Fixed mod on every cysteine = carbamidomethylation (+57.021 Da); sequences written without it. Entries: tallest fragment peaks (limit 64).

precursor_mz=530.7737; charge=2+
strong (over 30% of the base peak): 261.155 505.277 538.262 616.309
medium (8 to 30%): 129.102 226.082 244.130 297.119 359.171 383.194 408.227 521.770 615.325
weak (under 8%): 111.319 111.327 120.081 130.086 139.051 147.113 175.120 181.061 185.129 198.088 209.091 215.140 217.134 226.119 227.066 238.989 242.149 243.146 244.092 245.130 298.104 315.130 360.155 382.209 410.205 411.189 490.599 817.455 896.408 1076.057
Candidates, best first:
  QDALQPFNK (99%)
Modifications: none
Theoretical neutral mass: 1059.5349 Da
Matched intensity: 82%
Backbone bonds with an ion: 6 of 8
Protein match: Putative histone-lysine N-methyltransferase PRDM6 (PRDM6, Q9NQX0)
Location: 398-406
Organism: Homo sapiens
Stretches of unproven order: Q1-D2, L4-Q5
Explained peaks: imm F 120.08; y1-H2O 129.10; y1-NH3 130.09; y1 147.11; int. AL 185.13; int. PF-CO 217.13; b2-H2O 226.08; int. QP 226.12; b2-NH3 227.07; int. LQ 242.15; y2-H2O 243.15; b2 244.09; y2-NH3 244.13; int. PF 245.13; y2 261.16; b3-H2O 297.12; b3-NH3 298.10; b3 315.13; int. PFN 359.17; y3 408.23; b4-H2O 410.21; b4-NH3 411.19; y4 505.28; precursor-H2O^2 521.77; b5-H2O 538.26; y5-NH3 616.31; y7 817.46

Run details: Origin (species): Homo sapiens. Protein cleavage by trypsin. Method used for fragmentation: HCD.